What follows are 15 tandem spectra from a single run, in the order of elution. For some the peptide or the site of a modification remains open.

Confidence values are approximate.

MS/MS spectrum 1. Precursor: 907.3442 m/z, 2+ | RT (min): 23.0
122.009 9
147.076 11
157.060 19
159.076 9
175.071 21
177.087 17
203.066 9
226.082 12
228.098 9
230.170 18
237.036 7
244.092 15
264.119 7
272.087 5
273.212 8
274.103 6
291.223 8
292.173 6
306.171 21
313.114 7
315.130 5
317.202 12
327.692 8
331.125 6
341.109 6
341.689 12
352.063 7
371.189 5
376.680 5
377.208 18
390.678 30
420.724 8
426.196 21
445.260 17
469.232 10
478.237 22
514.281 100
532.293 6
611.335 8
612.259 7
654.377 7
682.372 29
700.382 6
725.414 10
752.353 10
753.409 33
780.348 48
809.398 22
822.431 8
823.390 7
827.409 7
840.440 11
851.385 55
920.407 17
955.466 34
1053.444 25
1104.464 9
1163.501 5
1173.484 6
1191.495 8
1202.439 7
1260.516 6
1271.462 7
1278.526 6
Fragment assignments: internal-SS-28 147.076, internal-SS-18 157.060, y2-18 159.076, internal-SS 175.071, y2 177.087, internal-SD 203.066, tag ion 230.170, internal-C(+45.99)S 237.036, y3 264.119, internal-ASD 274.103, b1 317.202, internal-SDC(+45.99) 352.063, b2 445.260, b3-98 514.281, b4-98 611.335, b3 612.259, b5-98 682.372, a5 752.353, b6-98 753.409, b5 780.348, a6 823.390, b7-98 840.440, b6 851.385, b7-18 920.407, b8-98 955.466, b8 1053.444, b9-98 1104.464, b10-98 1191.495, b9 1202.439, b10-18 1271.462, b11-98 1278.526
Suggested sequence: (+229.16)-SQS(+79.97)PAASDC(+45.99)SSSSSSA (99%)
Calculated monoisotopic mass: 1812.6746 Da; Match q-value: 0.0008; From protein: BAG family molecular chaperone regulator 3 (Bag3, Q9JLV1); Precursor neutral mass: 1812.674 Da; Specificity: one end was not made by the enzyme

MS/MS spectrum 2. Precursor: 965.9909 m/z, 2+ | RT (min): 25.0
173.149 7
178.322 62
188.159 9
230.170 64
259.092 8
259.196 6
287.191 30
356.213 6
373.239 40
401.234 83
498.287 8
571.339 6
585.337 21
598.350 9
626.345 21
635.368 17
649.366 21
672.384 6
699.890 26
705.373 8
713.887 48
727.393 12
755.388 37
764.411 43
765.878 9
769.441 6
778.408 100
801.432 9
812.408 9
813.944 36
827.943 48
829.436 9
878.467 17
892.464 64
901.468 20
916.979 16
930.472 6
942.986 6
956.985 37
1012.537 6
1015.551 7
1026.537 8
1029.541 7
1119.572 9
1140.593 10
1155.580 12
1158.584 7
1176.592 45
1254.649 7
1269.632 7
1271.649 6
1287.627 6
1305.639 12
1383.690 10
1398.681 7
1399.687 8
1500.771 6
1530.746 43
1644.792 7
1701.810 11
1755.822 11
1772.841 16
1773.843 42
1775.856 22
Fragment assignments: tag ion 230.170, y2-18 259.092, a1 259.196, b1 287.191, a2 373.239, b2 401.234, b3 498.287, b7(2+) 585.337, a4 598.350, b4 626.345, b8(2+) 649.366, internal-QEGK(+229.16) 672.384, b9-17(2+) 705.373, b9(2+) 713.887, a5 727.393, b5 755.388, y11(2+) 765.878, internal-PQEGK(+229.16) 769.441, b10(2+) 778.408, b6 812.408, b11(2+) 827.943, b12(2+) 892.464, prec-18(2+) 956.985, y7 1119.572, y8-18 1158.584, y8 1176.592, y9-18 1287.627, y9 1305.639, y11 1530.746, y12 1644.792
Suggested sequence: (+229.16)-GNPQEGK(+229.16)QEEVEE (99%)
Calculated monoisotopic mass: 1929.9685 Da; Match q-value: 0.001; From protein: Choline transporter-like protein (Slc44a2, A0A1L1SU40); Precursor neutral mass: 1929.967 Da; Specificity: one end was not made by the enzyme

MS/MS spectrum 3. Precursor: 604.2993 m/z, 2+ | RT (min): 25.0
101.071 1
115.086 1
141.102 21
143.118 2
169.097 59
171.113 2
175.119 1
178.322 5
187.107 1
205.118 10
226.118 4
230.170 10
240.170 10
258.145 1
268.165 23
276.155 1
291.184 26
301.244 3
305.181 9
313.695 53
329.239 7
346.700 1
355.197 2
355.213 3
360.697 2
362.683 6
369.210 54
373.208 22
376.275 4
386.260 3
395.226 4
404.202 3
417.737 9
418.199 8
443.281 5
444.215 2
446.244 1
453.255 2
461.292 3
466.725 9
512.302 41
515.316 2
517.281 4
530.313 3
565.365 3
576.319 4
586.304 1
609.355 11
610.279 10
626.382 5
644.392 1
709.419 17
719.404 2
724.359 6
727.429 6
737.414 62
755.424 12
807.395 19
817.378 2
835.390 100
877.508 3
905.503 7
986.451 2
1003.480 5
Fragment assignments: immonium Q 101.071, internal-PA-28 141.102, internal-AV-28 143.118, internal-PA 169.097, internal-AV 171.113, y2-18 187.107, y2 205.118, internal-PQ 226.118, tag ion 230.170, y3-18 258.145, internal-PAV 268.165, y3 276.155, a1 301.244, b1 329.239, y4-18 355.197, y4 373.208, b2 386.260, b3 443.281, b4-98 512.302, b5-98 609.355, b4 610.279, y8-98 724.359, b6-98 737.414, a6 807.395, b6-18 817.378, b6 835.390, b8-98 905.503, b8-17 986.451, b8 1003.480
Suggested sequence: (+229.16)-VGGS(+79.97)PQPAVS (99%)
Calculated monoisotopic mass: 1206.5849 Da; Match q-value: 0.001; From protein: Obscurin (Obscn, A2AAJ9); Precursor neutral mass: 1206.584 Da; Specificity: one end was not made by the enzyme

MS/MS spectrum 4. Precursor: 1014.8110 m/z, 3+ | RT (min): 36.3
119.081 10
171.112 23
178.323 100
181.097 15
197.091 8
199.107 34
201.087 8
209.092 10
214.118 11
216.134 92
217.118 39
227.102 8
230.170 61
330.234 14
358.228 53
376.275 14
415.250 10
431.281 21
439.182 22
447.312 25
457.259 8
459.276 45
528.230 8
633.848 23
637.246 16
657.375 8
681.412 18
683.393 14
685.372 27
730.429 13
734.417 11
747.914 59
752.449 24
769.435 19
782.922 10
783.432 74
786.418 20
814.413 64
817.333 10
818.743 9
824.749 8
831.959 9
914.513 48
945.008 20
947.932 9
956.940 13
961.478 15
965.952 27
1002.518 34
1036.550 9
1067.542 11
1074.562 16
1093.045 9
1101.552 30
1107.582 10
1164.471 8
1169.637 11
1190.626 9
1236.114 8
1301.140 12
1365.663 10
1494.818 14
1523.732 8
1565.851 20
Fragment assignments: y2-18 199.107, y2 217.118, tag ion 230.170, a1 330.234, b1 358.228, a2 431.281, internal-PPED 439.182, b2 459.276, y5-18 528.230, a4 657.375, internal-EPPK(+229.16) 681.412, b8(2+) 683.393, b4 685.372, b9(2+) 747.914, internal-PPK(+229.16)EA 752.449, b10(2+) 783.432, a5 786.418, b5 814.413, b11(2+) 831.959, b13(2+) 945.008, b14(2+) 1002.518, b9 1494.818, b10 1565.851
Suggested sequence: (+229.16)-QTPEEPPK(+229.16)EAPPEDQS(+79.97)PTAEEPT (85%); or (+229.16)-QTPEEPPK(+229.16)EAPPEDQSPT(+79.97)AEEPT (10%)
The doubt is over which residue is modified.
Calculated monoisotopic mass: 3041.4160 Da; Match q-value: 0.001; From protein: Myosin-binding protein C, fast-type (Mybpc2, Q5XKE0); Precursor neutral mass: 3041.411 Da; Specificity: one end was not made by the enzyme

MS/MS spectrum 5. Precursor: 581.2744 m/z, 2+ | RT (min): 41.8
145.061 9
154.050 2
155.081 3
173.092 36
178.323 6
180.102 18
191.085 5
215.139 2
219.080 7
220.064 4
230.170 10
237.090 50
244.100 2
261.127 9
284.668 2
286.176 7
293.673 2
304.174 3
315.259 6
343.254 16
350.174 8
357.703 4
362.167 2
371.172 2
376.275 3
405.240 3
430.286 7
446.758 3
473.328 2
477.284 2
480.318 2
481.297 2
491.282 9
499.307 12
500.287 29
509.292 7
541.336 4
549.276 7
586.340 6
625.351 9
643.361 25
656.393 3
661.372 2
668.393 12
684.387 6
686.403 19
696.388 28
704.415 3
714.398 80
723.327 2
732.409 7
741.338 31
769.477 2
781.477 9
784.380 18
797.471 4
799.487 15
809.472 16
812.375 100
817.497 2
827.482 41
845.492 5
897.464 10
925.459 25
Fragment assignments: internal-SG 145.061, y2-64 173.092, y2-18 219.080, tag ion 230.170, y2 237.090, internal-LM(+15.99) 261.127, y3-64 286.176, a1 315.259, b1 343.254, y3 350.174, b2 430.286, b3-98 499.307, prec-64(2+) 549.276, b4-98 586.340, b5-98 643.361, b6-98 714.398, b5-18 723.327, b5 741.338, a6 784.380, b6 812.375, b7-98 827.482, a7 897.464, b7 925.459
Suggested sequence: (+229.16)-ISS(+79.97)SGALM(+15.99)A (95%)
Calculated monoisotopic mass: 1160.5351 Da; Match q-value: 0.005; From protein: Myosin light chain kinase 2, skeletal/cardiac muscle (Mylk2, Q8VCR8); Precursor neutral mass: 1160.534 Da; Specificity: one end was not made by the enzyme

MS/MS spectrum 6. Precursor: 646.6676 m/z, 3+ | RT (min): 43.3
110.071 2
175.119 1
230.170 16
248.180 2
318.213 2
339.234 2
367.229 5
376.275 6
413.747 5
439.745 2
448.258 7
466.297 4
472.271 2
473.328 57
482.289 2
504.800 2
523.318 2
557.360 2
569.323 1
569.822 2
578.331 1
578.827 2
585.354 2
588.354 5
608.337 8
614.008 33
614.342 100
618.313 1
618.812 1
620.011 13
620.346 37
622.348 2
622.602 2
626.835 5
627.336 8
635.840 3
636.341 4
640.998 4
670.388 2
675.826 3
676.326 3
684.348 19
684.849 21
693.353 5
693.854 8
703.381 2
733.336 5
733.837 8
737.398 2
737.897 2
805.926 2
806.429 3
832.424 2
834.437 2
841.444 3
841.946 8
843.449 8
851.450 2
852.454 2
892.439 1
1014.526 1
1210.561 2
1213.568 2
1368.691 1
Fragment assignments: immonium H 110.071, tag ion 230.170, a1 339.234, b1 367.229, y1 376.275, b5(2+) 413.747, b6-98(2+) 448.258, b2 466.297, y2 473.328, b7-98(2+) 504.800, b3 523.318, b8-98(2+) 569.323, b8-98(2+) M+1 569.822, y3 588.354, prec-98(3+) 614.008, b8(2+) 618.313, b8(2+) M+1 618.812, b9-98(2+) 626.835, b9-98(2+) M+1 627.336, prec-17(3+) 640.998, b4 670.388, b9(2+) 675.826, b9(2+) M+1 676.326, b10-98(2+) 684.348, b10-98(2+) M+1 684.849, y4 703.381, b10(2+) 733.336, b10(2+) M+1 733.837, y11-98(2+) 737.398, y11-98(2+) M+1 737.897, y5 832.424, y7-98 1014.526
Suggested sequence: (+229.16)-HVGFRS(+79.97)LQ(+0.98)DDPK(+229.16) (90%)
Calculated monoisotopic mass: 1936.9814 Da; From protein: Nebulin (Neb, A0A571BF58); Precursor neutral mass: 1936.981 Da

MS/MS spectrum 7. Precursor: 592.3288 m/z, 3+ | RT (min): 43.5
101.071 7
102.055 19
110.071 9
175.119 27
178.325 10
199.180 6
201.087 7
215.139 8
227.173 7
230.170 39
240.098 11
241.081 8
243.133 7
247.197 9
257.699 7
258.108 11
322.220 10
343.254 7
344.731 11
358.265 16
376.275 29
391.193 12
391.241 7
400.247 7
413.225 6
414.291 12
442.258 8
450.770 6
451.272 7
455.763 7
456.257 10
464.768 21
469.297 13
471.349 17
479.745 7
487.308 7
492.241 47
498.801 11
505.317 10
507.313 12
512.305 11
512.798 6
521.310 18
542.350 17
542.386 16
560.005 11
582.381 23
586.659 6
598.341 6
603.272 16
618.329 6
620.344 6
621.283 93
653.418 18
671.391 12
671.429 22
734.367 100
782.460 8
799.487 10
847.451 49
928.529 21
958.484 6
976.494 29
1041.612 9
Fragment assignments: immonium Q 101.071, immonium E 102.055, y1 175.119, internal-AE 201.087, internal-EL-28 215.139, b2-18(2+) 227.173, tag ion 230.170, internal-EQ-18 240.098, internal-EL 243.133, internal-EQ 258.108, y3 391.193, b5-18(2+) 391.241, b5(2+) 400.247, b6-18(2+) 455.763, b6-17(2+) 456.257, b6(2+) 464.768, b2 471.349, y8-18(2+) 479.745, y4 492.241, b7-18(2+) 512.305, b7-17(2+) 512.798, b7(2+) 521.310, b3 542.386, prec-17(3+) 586.659, y5-18 603.272, y5 621.283, b4-18 653.418, b4 671.429, y6 734.367, b5-17 782.460, b5 799.487, y7 847.451, b6 928.529, y8-18 958.484, y8 976.494, b7 1041.612
Suggested sequence: K(+229.16)LAEQELIETSER (95%)
Calculated monoisotopic mass: 1773.9675 Da; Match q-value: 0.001; Precursor neutral mass: 1773.965 Da

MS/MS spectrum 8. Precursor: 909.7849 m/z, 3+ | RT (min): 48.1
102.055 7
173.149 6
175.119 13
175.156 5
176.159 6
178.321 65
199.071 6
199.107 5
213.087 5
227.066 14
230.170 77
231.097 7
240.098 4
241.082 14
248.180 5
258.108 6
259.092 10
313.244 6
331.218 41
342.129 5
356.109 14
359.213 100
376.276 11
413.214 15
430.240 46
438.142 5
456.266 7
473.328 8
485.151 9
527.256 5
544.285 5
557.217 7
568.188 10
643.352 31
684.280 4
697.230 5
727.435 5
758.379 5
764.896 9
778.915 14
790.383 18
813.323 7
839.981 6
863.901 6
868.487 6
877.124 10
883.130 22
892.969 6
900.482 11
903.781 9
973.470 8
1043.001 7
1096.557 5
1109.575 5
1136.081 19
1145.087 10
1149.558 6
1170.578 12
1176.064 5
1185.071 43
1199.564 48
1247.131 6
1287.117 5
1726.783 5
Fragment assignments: immonium E 102.055, y1 175.119, tag ion 230.170, a1 331.218, b1 359.213, y4-17 413.214, y4 430.240, internal-PPY(+79.97) 438.142, b2 456.266, y5-17 527.256, y5 544.285, internal-PQ(+0.98)SQD 557.217, y6 643.352, internal-PPY(+79.97)FV 684.280, y7 758.379, b8(2+) 764.896, y12(2+) 778.915, y18(3+) 790.383, internal-PPY(+79.97)FVE 813.323, prec-98(3+) 877.124, y14(2+) 892.969, prec-18(3+) 903.781, y9 973.470, b13(2+) 1043.001, b15(2+) 1149.558, y18-18(2+) 1176.064, y18(2+) 1185.071, y11 1199.564
Suggested sequence: (+229.16)-EPPY(+79.97)FVEK(+229.16)PQ(+0.98)SQDVNPGTR (85%)
Calculated monoisotopic mass: 2726.3359 Da; From protein: Titin (Ttn, A2ASS6); Precursor neutral mass: 2726.333 Da

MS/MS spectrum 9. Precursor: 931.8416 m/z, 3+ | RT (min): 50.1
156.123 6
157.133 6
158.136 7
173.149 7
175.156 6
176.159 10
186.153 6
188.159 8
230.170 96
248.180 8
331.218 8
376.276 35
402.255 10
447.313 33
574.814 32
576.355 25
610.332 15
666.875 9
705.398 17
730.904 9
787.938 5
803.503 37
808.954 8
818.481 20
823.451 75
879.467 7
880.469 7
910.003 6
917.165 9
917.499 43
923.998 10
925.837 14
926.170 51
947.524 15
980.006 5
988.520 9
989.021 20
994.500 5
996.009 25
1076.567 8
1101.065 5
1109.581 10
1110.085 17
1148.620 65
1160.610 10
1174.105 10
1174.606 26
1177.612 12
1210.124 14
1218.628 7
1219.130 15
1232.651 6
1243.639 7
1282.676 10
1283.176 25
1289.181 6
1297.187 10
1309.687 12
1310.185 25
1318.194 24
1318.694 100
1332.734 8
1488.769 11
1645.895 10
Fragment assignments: tag ion 230.170, b1 331.218, y1 376.276, b3(2+) 402.255, y2 447.313, b6(2+) 574.814, y3 576.355, b7(2+) 610.332, b8(2+) 666.875, y4 705.398, b9(2+) 730.904, y11(2+) 787.938, b3 803.503, b10(2+) 808.954, y5 818.481, y12(2+) 823.451, b12(2+) 923.998, prec-18(3+) 925.837, prec-17(3+) 926.170, y6 947.524, b13-17(2+) 980.006, b13(2+) 988.520, b13(2+) M+1 989.021, y15(2+) 996.009, y7 1076.567, b15-17(2+) 1101.065, b15(2+) 1109.581, b15(2+) M+1 1110.085, b6 1148.620, b16(2+) 1174.105, b16(2+) M+1 1174.606, y8 1177.612, b8 1332.734, y12 1645.895
Suggested sequence: (+229.16)-TK(+229.16)DETDAIQRTEELEEAK(+229.16) (75%)
Precursor neutral mass: 2792.503 Da

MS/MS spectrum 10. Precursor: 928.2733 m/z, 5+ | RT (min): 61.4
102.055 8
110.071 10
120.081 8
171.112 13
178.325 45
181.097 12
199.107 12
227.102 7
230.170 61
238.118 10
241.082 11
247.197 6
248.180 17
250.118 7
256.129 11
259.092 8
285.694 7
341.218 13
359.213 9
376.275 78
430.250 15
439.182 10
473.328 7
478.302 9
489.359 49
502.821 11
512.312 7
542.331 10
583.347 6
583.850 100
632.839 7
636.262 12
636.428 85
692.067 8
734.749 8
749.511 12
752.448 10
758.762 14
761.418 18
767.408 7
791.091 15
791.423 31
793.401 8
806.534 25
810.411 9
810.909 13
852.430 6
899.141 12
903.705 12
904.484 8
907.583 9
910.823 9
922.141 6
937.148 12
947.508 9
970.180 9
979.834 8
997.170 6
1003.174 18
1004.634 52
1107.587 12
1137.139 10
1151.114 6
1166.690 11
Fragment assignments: immonium E 102.055, immonium F 120.081, internal-GI 171.112, internal-PT-18 181.097, internal-PT 199.107, internal-PE 227.102, tag ion 230.170, internal-PTG-18 238.118, internal-EE-18 241.082, internal-PTG 256.129, internal-EE 259.092, b1 359.213, y1 376.275, b2 430.250, internal-PPED 439.182, b5(2+) 478.302, y2 489.359, y7(2+) 502.821, b6(2+) 542.331, b7-98(2+) 583.850, b7(2+) 632.839, y3 636.428, y4 749.511, internal-PPK(+229.16)EA 752.448, b10-98(2+) 761.418, b14(3+) 767.408, b15(3+) 791.091, b15(3+) M+1 791.423, y5 806.534, b10(2+) 810.411, b10(2+) M+1 810.909, y6 907.583, b19(3+) 937.148, b20(3+) 979.834, y7 1004.634, b15-98(2+) 1137.139, b7-98 1166.690
Suggested sequence: (+229.16)-EAPAK(+229.16)QT(+79.97)PEEPPK(+229.16)EAPPEDQS(+79.97)PTAEEPTGIFLK(+229.16) via the M+2 peak (85%); or (+229.16)-EAPAK(+229.16)QT(+79.97)PEEPPK(+229.16)EAPPEDQSPT(+79.97)AEEPTGIFLK(+229.16) via the M+2 peak (10%)
The doubt is over which residue is modified.
Calculated monoisotopic mass: 4634.3257 Da; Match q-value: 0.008; From protein: Myosin-binding protein C, fast-type (Mybpc2, Q5XKE0); Precursor neutral mass: 4636.330 Da (M+2 peak)

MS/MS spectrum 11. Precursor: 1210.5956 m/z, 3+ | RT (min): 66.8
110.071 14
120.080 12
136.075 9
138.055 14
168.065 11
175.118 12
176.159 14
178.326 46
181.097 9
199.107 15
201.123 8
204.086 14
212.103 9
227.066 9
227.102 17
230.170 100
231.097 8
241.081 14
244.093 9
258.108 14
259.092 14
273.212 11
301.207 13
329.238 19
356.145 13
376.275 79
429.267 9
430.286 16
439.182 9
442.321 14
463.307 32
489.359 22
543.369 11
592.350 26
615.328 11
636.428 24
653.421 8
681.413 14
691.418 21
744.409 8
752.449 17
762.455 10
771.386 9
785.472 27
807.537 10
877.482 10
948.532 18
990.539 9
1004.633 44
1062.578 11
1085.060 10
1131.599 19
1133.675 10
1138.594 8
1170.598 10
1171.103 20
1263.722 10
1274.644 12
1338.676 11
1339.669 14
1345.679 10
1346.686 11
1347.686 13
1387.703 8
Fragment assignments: immonium F 120.080, immonium Y 136.075, tag ion 230.170, b1 329.238, y1 376.275, b2 442.321, y2 463.307, b3 543.369, y3 592.350, y4 691.418, y5 762.455, b5 785.472, b6 948.532, y7 990.539, b7 1062.578, b8-98 1131.599, y10 1338.676, y10 M+1 1339.669
Suggested sequence: (+229.16)-VITNQYNS(+79.97)PTGLYSSENISNFNNAVESK(+229.16) via the M+1 peak (35%); or (+229.16)-VITNQYNSPTGLY(+79.97)SSENISNFNN(+0.98)AVESK(+229.16) (25%); or (+229.16)-VITNQYNSPTGLYS(+79.97)SENISNFNNAVESK(+229.16) via the M+1 peak (10%); or (+229.16)-VITNQYNSPTGLYSS(+79.97)ENISNFNNAVESK(+229.16) via the M+1 peak (10%)
From protein: PDZ and LIM domain protein 1 (Pdlim1, O70400); Precursor neutral mass: 3628.765 Da (M+1 peak)

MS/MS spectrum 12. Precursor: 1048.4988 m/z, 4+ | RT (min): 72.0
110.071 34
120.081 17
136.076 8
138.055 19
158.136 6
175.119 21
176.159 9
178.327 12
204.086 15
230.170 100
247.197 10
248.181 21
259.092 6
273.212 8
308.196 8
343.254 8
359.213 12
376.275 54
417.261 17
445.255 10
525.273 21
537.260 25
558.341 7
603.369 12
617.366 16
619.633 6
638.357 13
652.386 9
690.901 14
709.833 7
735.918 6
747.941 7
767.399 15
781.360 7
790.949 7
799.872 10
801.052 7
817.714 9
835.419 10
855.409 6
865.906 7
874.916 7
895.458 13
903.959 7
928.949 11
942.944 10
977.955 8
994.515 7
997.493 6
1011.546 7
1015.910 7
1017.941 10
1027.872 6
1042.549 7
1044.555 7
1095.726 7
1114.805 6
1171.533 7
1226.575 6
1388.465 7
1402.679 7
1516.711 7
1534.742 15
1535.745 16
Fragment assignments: immonium H 110.071, immonium Y 136.076, tag ion 230.170, internal-PPL 308.196, b1 359.213, y1 376.275, internal-PPLH 445.255, y2 525.273, internal-PPLHI 558.341, y3 638.357, b7(2+) 709.833, y4 767.399, y12(2+) 799.872, b10-17(2+) 865.906, y5 895.458, b11(2+) 942.944, b5-17 1044.555, y12-64 1534.742, y12-64 M+1 1535.745
Suggested sequence: (+229.16)-ESEK(+229.16)ENY(+79.97)LSEHC(+45.99)PPLHIPGSM(+15.99)SEVQELC(+45.99)K(+229.16) via the M+2 peak (55%); or (+229.16)-ESEK(+229.16)ENY(+79.97)LSEHC(+45.99)PPLHIP(+15.99)GSMSEVQELC(+45.99)K(+229.16) via the M+2 peak (25%); or (+229.16)-ES(+79.97)EK(+229.16)ENYLSEHC(+45.99)PPLHIPGSM(+15.99)SEVQELC(+45.99)K(+229.16) via the M+2 peak (5%)
The doubt is over which residue is modified.
From protein: Troponin I, fast skeletal muscle (Tnni2, P13412); Precursor neutral mass: 4189.966 Da (M+2 peak)

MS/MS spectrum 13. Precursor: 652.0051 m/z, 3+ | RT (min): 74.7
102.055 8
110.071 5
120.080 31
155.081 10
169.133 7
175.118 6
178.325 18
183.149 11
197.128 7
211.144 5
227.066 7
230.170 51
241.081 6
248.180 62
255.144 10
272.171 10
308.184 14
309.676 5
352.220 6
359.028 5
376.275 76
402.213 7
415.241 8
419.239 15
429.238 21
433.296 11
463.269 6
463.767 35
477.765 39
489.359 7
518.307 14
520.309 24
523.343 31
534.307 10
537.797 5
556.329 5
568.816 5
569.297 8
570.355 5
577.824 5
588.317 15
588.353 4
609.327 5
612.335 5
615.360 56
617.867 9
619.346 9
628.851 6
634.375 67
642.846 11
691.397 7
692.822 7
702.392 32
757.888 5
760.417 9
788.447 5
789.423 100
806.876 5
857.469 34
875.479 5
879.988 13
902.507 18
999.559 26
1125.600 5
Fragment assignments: immonium F 120.080, y1 175.118, tag ion 230.170, y2-17 255.144, y2 272.171, y5(2+) 308.184, y3-17 402.213, y3 419.239, y4 518.307, y5 615.360, prec-98(3+) 619.346, y6 702.392, b6 788.447, y7 789.423, b7-98 857.469, y8 902.507, y9 999.559, y11-98 1125.600
Suggested sequence: (+229.16)-PGFSLGS(+79.97)PLSSPVFPR (98%)
Calculated monoisotopic mass: 1952.9964 Da; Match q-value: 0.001; From protein: Desmin (Des, P31001); Precursor neutral mass: 1952.993 Da; Specificity: one end was not made by the enzyme

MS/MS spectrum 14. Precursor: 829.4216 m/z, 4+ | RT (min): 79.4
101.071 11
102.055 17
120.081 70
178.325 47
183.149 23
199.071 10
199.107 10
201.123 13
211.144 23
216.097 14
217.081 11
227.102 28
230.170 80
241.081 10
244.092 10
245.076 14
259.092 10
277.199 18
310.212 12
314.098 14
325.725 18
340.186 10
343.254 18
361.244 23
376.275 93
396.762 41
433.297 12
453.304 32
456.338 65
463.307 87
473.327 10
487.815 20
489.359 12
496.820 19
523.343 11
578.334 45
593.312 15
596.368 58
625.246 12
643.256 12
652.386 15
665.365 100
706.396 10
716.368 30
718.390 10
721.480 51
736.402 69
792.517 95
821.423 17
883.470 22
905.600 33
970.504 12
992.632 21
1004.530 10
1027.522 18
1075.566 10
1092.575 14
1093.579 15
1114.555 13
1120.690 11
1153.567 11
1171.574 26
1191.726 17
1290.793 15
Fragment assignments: immonium Q 101.071, immonium E 102.055, immonium F 120.081, internal-LP-28 183.149, internal-ES-18 199.071, internal-LS 201.123, internal-LP 211.144, internal-SQ 216.097, internal-ES 217.081, tag ion 230.170, internal-ED 245.076, b1 343.254, y1 376.275, b2 456.338, y2 463.307, y3 578.334, y4 665.365, y5-18 718.390, b5 721.480, y5 736.402, b6 792.517, y6 883.470, b7 905.600, y7 970.504, b8 992.632, y8 1027.522, y9 1114.555, b9 1120.690, y10-18 1153.567, y10 1171.574, b10 1191.726, b11 1290.793
Suggested sequence: (+229.16)-LLPPAALSQAVLS(+79.97)EDESLGSGSFASDSK(+229.16) (55%); or (+229.16)-LLPPAALSQAVLSEDES(+79.97)LGSGSFASDSK(+229.16) (45%)
The doubt is over which residue is modified.
From protein: Cardiomyopathy-associated protein 5 (Cmya5, Q70KF4); Precursor neutral mass: 3313.657 Da

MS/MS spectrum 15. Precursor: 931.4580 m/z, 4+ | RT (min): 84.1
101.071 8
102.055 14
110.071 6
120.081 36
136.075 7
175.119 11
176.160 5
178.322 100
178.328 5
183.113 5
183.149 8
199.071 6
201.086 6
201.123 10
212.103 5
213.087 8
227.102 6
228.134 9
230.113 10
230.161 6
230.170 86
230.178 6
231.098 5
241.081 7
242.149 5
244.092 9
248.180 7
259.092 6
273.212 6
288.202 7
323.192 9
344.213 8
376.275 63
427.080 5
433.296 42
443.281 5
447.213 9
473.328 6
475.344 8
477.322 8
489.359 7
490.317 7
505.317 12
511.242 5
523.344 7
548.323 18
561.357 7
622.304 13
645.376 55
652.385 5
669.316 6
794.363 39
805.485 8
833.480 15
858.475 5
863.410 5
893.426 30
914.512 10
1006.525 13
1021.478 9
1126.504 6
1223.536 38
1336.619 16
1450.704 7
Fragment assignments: immonium Q 101.071, immonium F 120.081, immonium Y 136.075, internal-SL-18 183.113, internal-SL 201.123, internal-PD 213.087, internal-VQ 228.134, tag ion 230.170, y4(2+) 323.192, b1 344.213, y1 376.275, y2 433.296, y3 548.323, b3 622.304, y4 645.376, b6 893.426, y7 1006.525, b7 1021.478, b9 1223.536, b10 1336.619
Suggested sequence: (+229.16)-NYDGDVQSDILAQGFGSLGLM(+15.99)TSVLVC(+45.99)PDGK(+229.16) via the M+3 peak (55%); or (+229.16)-NYDGDVQSDILAQ(+0.98)GFGSLGLM(+15.99)TSVLVC(+45.99)PDGK(+229.16) via the M+2 peak (35%)
Either deamidation, or the instrument picked a heavier isotope.
From protein: Isocitrate dehydrogenase [NADP], mitochondrial (Idh2, P54071); Precursor neutral mass: 3721.803 Da (M+3 peak)

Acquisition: Species of origin: Mus musculus. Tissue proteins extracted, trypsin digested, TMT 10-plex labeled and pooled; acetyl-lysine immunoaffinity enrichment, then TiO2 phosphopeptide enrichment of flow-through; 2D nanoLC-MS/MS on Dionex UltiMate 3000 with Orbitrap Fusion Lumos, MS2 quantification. Sample conditions: strain: C57BL/6J; material: quadriceps muscle; extract: TiO2 phosphopeptide enrichment (acetyl-lysine flow-through); sex: female; mixed groups: young, aged, aged + Corylin, pooled reference. Proteins were digested with trypsin. Run on Orbitrap Fusion Lumos.